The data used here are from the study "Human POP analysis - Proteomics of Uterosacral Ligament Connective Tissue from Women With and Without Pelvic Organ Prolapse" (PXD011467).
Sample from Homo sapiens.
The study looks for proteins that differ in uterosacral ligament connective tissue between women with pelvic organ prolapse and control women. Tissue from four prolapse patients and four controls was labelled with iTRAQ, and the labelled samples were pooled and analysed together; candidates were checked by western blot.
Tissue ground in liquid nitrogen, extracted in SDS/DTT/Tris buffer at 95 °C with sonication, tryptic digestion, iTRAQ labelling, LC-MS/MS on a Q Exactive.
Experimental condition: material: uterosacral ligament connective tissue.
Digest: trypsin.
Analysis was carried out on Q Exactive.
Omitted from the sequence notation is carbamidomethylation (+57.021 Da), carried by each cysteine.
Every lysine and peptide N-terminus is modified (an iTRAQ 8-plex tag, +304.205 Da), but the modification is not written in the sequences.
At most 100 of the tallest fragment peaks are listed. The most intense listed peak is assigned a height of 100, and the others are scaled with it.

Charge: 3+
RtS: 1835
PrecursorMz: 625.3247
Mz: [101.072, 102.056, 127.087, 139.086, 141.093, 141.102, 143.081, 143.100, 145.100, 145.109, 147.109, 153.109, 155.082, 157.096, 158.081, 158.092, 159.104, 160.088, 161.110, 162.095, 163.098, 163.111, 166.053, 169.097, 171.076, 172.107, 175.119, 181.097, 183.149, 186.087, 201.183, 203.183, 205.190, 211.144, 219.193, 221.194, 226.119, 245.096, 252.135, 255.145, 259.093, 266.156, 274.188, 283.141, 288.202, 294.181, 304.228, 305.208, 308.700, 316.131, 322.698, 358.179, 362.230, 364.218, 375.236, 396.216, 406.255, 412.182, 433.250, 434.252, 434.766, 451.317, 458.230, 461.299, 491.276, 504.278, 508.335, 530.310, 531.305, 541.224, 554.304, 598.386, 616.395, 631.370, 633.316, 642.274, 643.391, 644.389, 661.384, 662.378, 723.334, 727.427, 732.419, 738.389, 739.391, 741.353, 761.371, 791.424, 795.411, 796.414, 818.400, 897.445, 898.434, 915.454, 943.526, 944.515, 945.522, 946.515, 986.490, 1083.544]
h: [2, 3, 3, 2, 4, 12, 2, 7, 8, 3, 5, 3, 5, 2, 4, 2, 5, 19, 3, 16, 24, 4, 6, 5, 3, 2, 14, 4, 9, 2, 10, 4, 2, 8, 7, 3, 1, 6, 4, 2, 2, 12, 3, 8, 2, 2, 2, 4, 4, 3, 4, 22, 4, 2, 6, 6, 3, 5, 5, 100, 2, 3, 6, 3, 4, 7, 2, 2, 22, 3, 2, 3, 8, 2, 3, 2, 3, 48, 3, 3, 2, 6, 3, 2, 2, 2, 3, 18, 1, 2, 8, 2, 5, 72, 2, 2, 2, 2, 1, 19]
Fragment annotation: y1 +R (175.119) | y2 +V (274.188) | y3 +T (375.236) | y4 +E (504.278) | y5 +E (633.316) | y6 +Q (761.371) | y7 +G (818.400) | y8 +P (915.454) | y8^2+ (458.230) | y9 +A (986.490) | y10 +P (1083.544) | b1 +E (434.252) | b2 +P (531.305) | b3 +I (644.389) | b4 +M(+15.99) (791.424) | y1-NH3 (158.092) | y8-H2O (897.445) | y8-NH3 (898.434) | b4-CH4SO (727.427) | a1 (406.255) | a3 (616.395) | PG-CO internal (127.087) | PA-CO internal (141.102) | PG internal (155.082) | PA internal (169.097) | PI-CO internal (183.149) | GQ internal (186.087) | PI internal (211.144) | APG internal (226.119) | M(+15.99)P internal (245.096) | EE internal (259.093) | PGQ internal (283.141) | M(+15.99)PA internal (316.131) | PIM(+15.99) internal (358.179) | PGQE internal (412.182) | PGQEE internal (541.224) | PGQEET internal (642.274) | imm(Q) (101.072) | imm(E) (102.056)
Candidate peptides: {"EPIM(+15.99)PAPGQEETVR": "99%"}
Modified residues: oxidation on M4
Calculated monoisotopic mass: 1872.9558 Da
Bonds covered: 13 of 13
Species: Homo sapiens
Neutral mass: 1872.952 Da